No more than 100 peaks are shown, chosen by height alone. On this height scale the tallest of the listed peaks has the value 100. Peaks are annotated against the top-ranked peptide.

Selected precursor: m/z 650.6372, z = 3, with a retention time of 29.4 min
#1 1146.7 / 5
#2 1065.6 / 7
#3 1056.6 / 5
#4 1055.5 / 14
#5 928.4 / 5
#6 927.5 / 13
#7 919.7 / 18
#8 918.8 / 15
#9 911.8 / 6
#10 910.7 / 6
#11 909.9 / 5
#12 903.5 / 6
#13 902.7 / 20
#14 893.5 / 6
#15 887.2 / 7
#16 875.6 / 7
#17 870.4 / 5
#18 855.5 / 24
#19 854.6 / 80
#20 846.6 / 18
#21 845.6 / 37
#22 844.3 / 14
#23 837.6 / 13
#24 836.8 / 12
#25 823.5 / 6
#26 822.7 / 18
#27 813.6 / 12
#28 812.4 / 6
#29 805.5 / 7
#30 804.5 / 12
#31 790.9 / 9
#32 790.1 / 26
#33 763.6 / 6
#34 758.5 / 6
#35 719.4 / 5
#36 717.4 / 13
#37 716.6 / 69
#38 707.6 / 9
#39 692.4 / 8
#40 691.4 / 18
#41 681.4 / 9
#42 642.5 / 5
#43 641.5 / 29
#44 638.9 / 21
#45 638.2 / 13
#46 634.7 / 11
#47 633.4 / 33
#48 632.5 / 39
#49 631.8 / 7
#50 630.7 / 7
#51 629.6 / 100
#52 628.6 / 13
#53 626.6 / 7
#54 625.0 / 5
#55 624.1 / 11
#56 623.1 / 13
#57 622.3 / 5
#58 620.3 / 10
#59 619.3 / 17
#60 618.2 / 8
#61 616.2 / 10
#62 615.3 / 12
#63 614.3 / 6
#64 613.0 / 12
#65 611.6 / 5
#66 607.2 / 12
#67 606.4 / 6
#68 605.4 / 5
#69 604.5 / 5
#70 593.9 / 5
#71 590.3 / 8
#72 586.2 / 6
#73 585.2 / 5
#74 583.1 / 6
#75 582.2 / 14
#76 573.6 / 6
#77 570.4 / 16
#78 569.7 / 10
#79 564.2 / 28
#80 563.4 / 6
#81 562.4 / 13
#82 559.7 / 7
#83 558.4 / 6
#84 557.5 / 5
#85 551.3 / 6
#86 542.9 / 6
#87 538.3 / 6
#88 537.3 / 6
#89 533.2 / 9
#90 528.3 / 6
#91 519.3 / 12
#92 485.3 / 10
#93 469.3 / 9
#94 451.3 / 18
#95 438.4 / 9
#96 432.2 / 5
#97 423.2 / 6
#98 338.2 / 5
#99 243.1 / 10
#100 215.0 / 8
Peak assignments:
a2 215.0
b2 243.1
y7++ 438.4
b4 519.3
y4 562.4
y4 iso1 563.4
y5 691.4
y5 iso1 692.4
y12++ 716.6
y13++ 790.1
y6 804.5
y6 iso1 805.5
b14++ 836.8
y14-H2O++ 845.6
y14++ 854.6
y7 875.6
b15++ 902.7
y15++ 918.8
b10 1146.7
Candidates:
- LEQ[Deamidated]M[Oxidation]PSKEDAIEHFMK: 0.98
PTMs: deamidation on Q3 and oxidation on M4 | Elemental formula: C84H132N20O29S2 | Calculated mass: 1948.8911 Da | Mass error: -0.7 ppm | Share of listed intensity explained: 29% | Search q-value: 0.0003 | Source protein: Poly [ADP-ribose] polymerase 1 (PARP1, P09874) | Residues: 601-616 | Precursor neutral mass: 1948.890 Da | Order not shown by the fragments: P5-D9, H13-F14

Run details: Sample origin: Homo sapiens. Sample conditions: strain: HEK293T; material: cells; treatment: bait: MALAT1-targeting guide RNA; method: CARPID proximity labelling, LC-MS/MS. Protein cleavage by trypsin. The fragment scans are low resolution (about ±0.5 m/z).